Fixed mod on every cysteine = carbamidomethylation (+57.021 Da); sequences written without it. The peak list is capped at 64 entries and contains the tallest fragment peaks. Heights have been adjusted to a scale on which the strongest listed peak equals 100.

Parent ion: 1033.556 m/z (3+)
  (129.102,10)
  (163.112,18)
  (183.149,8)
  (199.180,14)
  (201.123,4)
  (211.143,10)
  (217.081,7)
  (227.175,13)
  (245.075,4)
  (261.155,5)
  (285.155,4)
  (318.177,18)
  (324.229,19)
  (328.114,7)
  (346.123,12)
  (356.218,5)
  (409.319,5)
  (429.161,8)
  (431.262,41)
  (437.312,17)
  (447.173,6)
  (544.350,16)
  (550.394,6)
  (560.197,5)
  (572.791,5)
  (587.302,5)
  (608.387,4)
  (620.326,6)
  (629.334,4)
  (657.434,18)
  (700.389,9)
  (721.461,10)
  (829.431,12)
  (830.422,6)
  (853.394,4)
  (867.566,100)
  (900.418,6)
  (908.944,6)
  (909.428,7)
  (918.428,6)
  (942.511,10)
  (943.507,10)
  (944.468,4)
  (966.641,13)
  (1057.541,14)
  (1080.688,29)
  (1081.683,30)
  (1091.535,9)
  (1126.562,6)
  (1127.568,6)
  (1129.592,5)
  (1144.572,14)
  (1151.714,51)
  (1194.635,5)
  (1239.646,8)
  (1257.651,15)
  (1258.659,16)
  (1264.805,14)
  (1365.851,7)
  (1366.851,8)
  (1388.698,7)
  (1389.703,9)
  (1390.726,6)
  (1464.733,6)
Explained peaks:
* 129.102 = y1-H2O
* 183.149 = internal PI-CO
* 199.180 = a2
* 201.123 = internal SL
* 211.143 = internal PI
* 217.081 = internal ES
* 227.175 = b2
* 245.075 = internal DE
* 261.155 = y2
* 285.155 = internal ANV
* 318.177 = y3
* 324.229 = internal PIL
* 328.114 = internal TDE-H2O
* 346.123 = internal TDE
* 356.218 = b3
* 431.262 = y4
* 437.312 = internal PILI
* 447.173 = internal TDET
* 544.350 = y5
* 550.394 = internal PILIL
* 572.791 = b10 2+
* 620.326 = b11-H2O 2+
* 629.334 = b11 2+
* 657.434 = y6
* 700.389 = b6
* 829.431 = b7
* 867.566 = y8
* 909.428 = b16-NH3 2+
* 942.511 = b8
* 943.507 = b8 isotope
* 966.641 = y9
* 1057.541 = b9
* 1080.688 = y10
* 1081.683 = y10 isotope
* 1126.562 = b10-H2O
* 1127.568 = b10-H2O isotope
* 1144.572 = b10
* 1151.714 = y11
* 1239.646 = b11-H2O
* 1257.651 = b11
* 1258.659 = b11 isotope
* 1264.805 = y12
* 1365.851 = y13
* 1366.851 = y13 isotope
* 1388.698 = b12
* 1389.703 = b12 isotope
ID: LLESKEELDSLMTDETIANVPILILGNK, probability 99%
Mods: none
Chemical formula: C136H232N32O47S
Monoisotopic mass: 3097.6468 Da
Matched intensity: 85%
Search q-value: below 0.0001
Taxon: Homo sapiens
Order not fixed by the main ion series: S4-E6, T13-E15, P21-I22, N27-K28

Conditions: Biological source: Homo sapiens. The proteins were cleaved with trypsin. The measurements used Orbitrap Fusion as the mass spectrometer and HCD for fragmentation.